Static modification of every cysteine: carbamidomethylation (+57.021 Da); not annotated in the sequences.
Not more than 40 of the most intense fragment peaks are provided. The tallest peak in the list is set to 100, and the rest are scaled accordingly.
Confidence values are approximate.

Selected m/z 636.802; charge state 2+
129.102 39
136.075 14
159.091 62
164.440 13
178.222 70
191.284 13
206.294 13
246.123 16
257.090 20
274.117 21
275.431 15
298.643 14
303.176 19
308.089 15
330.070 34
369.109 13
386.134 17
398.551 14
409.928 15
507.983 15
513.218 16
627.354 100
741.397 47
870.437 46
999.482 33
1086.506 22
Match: WSEENPNLQR
ID confidence: 0.99
PTMs: none; Elemental formula: C54H81N17O19; Calculated monoisotopic mass: 1271.5895 Da; Cleavages seen: 6 of 9; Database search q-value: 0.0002; Protein: Ribonucleoside-diphosphate reductase subunit beta (nrdF2, I7FIW0); Residues: 129-138; Species: Mycolicibacterium smegmatis; Measured neutral mass: 1271.589 Da
Peaks accounted for: {"y2": 303.176, "y5": 627.354, "y6": 741.397, "y7": 870.437, "y8": 999.482, "y9": 1086.506, "b2": 274.117, "a2": 246.123, "Imm-W": 159.091}

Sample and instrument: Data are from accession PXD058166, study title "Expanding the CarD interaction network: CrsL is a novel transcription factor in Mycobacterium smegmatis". The sample was obtained from Mycolicibacterium smegmatis. Protease: trypsin. The mass spectrometer used was Orbitrap Fusion Lumos, with HCD as the fragmentation method.